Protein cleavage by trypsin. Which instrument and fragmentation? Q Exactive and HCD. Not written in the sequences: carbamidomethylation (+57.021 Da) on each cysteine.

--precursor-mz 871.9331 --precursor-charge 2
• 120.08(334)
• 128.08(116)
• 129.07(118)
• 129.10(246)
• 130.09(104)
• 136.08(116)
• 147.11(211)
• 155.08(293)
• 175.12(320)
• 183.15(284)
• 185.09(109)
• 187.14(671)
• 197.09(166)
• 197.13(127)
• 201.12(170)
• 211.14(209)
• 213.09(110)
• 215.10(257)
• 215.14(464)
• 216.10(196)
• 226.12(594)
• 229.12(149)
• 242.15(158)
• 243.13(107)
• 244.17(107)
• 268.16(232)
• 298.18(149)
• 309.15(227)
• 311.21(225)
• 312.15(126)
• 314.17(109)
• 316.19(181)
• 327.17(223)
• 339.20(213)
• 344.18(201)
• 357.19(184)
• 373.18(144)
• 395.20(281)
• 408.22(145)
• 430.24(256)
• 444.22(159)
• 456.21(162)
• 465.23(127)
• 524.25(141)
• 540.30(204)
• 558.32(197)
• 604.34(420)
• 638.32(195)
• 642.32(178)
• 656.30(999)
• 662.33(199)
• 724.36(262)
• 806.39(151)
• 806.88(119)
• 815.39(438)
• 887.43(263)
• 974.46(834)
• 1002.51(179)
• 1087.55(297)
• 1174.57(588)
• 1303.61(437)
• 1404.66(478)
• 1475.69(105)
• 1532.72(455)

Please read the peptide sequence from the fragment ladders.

Given a precursor m/z of 871.9331 and a charge of 2+, the neutral mass equals 1741.852 Da.

From the C-terminus, the y series, with water plus one proton (19.018) as its origin:
y1 175.12: +156.10 = R
y3 395.20: +220.08 = a gap that may be G + Y (this step gives no order)
y4 524.25: +129.05 = E
y6 724.36: +200.11 = a gap that may be L/I + S, or T + V (this step gives no order)
y7 887.43: +163.07 = Y
y8 974.46: +87.03 = S
y9 1087.55: +113.09 = L/I
y10 1174.57: +87.02 = S
y11 1303.61: +129.04 = E
y12 1404.66: +101.05 = T
y13 1475.69: +71.03 = A
y14 1532.72: +57.03 = G
Last y ion to whole peptide (MH+): 210.14 = a gap that may be L/I + P (this step gives no order)

Take a proton (1.007) as the start and read the b series from the N-terminus:
b2 211.14: +210.13 = a gap that may be L/I + P (this step gives no order)
b3 268.16: +57.02 = G
b4 339.20: +71.04 = A

So far the sequence reads [210.13]GATESLSY[200.11]E[220.08]R, with masses in place of the unread parts. L stands for leucine or isoleucine, which have the same mass.

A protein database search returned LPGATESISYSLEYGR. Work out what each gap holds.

LP weighs 210.137, for the gap of 210.13.
SL weighs 200.116, for the gap of 200.11.
YG weighs 220.085, for the gap of 220.08.
The whole peptide comes to 1741.852 Da, against 1741.852 measured.

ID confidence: secure, 99%
Peak labels: y8 (974.46); internal PGA (226.12); y10 (1174.57); y12 (1404.66); y14 (1532.72); y15^2 (815.39); y11 (1303.61); y1 (175.12); y9 (1087.55); a2 (183.15); y3 (395.20); y7 (887.43); y6 (724.36); b3 (268.16); a4 (311.21); internal PGAT (327.17); b4 (339.20); b2 (211.14); b7-H2O (638.32); internal PGATE (456.21); y15-H2O^2 (806.39); y4 (524.25); y15-NH3^2 (806.88); imm. Y (136.08); y13 (1475.69)